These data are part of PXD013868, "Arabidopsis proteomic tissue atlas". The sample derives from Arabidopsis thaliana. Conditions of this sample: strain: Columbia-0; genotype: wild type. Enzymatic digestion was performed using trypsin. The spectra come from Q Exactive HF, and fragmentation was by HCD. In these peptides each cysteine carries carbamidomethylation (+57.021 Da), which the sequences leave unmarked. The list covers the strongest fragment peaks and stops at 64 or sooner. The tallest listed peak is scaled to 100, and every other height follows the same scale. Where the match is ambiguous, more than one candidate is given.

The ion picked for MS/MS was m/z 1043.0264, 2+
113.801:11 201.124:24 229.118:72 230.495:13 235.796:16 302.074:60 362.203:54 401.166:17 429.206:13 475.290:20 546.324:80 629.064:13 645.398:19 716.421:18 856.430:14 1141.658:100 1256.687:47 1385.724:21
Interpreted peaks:
362.203: y(3)
475.290: y(4)
546.324: y(5)
645.398: y(6)
716.421: y(7)
1141.658: y(11)
1256.687: y(12)
1385.724: y(13)
229.118: b(2)
201.124: a(2)
401.166: internal LGDD
Sequence: DLLGDDAEDPSQLAVALSQK, probability 90%
Modified residues: none; Elemental formula: C88H145N23O35; Share of listed intensity explained: 77%; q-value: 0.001; Protein: RGG repeats nuclear RNA binding protein C (RGGC, Q9LVT8); Position in protein: 8-27; Taxon: Arabidopsis thaliana; Order taken from the database: D1-L2, L3-A7, P10-L13, S18-K20